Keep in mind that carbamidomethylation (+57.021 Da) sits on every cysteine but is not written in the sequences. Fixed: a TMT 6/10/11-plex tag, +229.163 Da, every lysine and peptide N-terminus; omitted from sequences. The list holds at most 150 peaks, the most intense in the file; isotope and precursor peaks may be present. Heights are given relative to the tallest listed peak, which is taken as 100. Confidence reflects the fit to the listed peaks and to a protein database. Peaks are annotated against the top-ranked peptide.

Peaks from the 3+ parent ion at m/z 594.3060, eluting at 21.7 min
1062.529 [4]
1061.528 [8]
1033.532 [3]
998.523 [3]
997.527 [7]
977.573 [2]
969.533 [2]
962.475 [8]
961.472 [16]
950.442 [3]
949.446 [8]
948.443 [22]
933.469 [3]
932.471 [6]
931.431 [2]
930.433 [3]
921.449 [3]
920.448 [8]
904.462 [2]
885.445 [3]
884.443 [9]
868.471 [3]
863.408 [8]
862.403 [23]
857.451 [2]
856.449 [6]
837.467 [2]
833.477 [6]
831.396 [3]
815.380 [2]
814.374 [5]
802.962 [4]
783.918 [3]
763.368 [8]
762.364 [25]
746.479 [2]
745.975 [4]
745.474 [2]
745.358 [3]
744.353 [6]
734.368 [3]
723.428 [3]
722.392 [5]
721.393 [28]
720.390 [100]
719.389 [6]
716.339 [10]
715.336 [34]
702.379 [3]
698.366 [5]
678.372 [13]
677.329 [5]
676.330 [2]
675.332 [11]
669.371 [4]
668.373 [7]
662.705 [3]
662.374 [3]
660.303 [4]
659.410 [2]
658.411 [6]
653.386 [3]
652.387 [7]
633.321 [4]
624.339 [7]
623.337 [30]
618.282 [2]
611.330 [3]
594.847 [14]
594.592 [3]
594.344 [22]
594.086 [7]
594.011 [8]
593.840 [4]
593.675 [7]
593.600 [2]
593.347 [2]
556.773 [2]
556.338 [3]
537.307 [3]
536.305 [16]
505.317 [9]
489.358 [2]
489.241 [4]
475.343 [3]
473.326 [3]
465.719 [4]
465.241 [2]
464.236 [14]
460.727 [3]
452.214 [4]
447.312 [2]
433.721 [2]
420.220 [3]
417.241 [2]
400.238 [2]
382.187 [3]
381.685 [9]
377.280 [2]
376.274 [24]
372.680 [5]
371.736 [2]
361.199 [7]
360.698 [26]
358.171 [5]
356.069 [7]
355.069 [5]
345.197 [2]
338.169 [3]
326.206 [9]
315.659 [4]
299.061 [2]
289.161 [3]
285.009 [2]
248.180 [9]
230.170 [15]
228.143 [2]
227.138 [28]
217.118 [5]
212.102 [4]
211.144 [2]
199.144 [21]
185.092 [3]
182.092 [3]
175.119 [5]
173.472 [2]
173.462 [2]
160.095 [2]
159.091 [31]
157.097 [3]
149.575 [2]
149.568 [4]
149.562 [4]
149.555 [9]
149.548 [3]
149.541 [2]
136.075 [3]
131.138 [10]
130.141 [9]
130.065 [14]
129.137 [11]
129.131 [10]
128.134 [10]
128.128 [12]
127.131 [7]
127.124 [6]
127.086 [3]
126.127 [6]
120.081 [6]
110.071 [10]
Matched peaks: {"720.390": "y4", "159.091": "W immonium", "623.337": "y3", "721.393": "y4 isotope", "360.698": "y4++", "762.364": "b5", "376.274": "y1", "948.443": "b6", "536.305": "y2", "230.170": "whole tag", "464.236": "b2", "128.128": "reporter", "129.137": "reporter", "675.332": "b4", "128.134": "reporter", "129.131": "reporter", "131.138": "reporter", "130.141": "reporter", "884.443": "b6-CH4SO", "920.448": "a6", "1061.528": "b7", "949.446": "b6 isotope", "763.368": "b5 isotope", "127.131": "reporter", "624.339": "y3 isotope", "361.199": "y4++ isotope", "997.527": "b7-CH4SO", "744.353": "b5-H2O", "126.127": "reporter", "127.124": "reporter", "833.477": "y5", "698.366": "b5-CH4SO", "722.392": "y4 2nd isotope", "1062.529": "b7 isotope", "212.102": "int(PN)", "930.433": "b6-H2O", "702.379": "y4-H2O", "885.445": "b6-CH4SO isotope", "998.523": "b7-CH4SO isotope", "157.097": "int(PS-CO)", "537.307": "y2 isotope", "1033.532": "a7", "185.092": "int(PS)", "611.330": "b4-CH4SO", "950.442": "b6 2nd isotope", "921.449": "a6 isotope", "745.358": "b5-H2O isotope", "734.368": "a5", "377.280": "y1 isotope", "676.330": "b4 isotope", "160.095": "W immonium isotope", "465.241": "b2 isotope", "211.144": "int(LP)", "400.238": "b2-CH4SO", "417.241": "y5++", "931.431": "b6-H2O isotope"}
Sequences that fit:
  SM(ox)PNSWLPSCK | 99%
Formula: C72[13C]8H127N17[15N]2O22S2 | Monoisotopic mass: 1779.9054 Da | Matched intensity: 52% | Bond coverage: 8 of 10 | Protein match: Squalene monooxygenase (CTHT_0032780, G0S5A1) | Position in protein: 309-319 | Species: Chaetomium thermophilum | Residues whose order the peaks leave open: S1-M2, P3-N4

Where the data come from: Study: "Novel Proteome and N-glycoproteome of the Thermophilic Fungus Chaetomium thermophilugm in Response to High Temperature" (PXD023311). Organism of origin: Thermochaetoides thermophila. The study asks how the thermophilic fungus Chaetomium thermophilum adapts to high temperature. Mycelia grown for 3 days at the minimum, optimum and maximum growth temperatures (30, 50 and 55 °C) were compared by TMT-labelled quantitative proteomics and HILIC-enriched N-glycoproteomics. Sample conditions: strain: CGMCC 3.17990; material: mycelium; medium: CCM medium; time: 3 days growth; temperature: 30, 50 and 55 °C mixed in one TMT set; fraction: 2. Cleavage enzyme: trypsin. Acquisition details: instrument Q Exactive Plus, fragmentation HCD.